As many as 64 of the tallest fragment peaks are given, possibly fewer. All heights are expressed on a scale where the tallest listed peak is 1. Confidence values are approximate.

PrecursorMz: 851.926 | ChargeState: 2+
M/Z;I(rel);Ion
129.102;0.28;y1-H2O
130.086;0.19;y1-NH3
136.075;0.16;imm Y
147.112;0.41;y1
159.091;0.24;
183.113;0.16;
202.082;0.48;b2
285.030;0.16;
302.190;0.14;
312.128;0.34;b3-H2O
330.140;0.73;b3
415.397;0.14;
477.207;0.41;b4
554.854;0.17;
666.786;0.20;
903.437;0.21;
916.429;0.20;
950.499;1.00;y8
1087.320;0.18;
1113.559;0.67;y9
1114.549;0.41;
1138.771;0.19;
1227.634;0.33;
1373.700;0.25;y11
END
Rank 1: NSQFLYGENQYLVK (confidence 90%)
Theoretical neutral mass: 1701.8362 Da; Intensity explained: 64%; Measured neutral mass: 1701.837 Da; Peptide ends: one end was not made by the enzyme

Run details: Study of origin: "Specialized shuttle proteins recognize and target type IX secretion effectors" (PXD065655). Species: Flavobacterium johnsoniae. Recorded for this sample: strain: CJ1827 (streptomycin-resistant derivative of ATCC 17061); material: cell lysate; medium: Casitone Yeast Extract (CYE); extract: anti-GFP co-immunoprecipitation after DSSO cross-linking. The proteins underwent trypsin digestion. Run on Q Exactive Plus. Where isotope peaks gave a fragment's charge, it was converted to its singly charged m/z.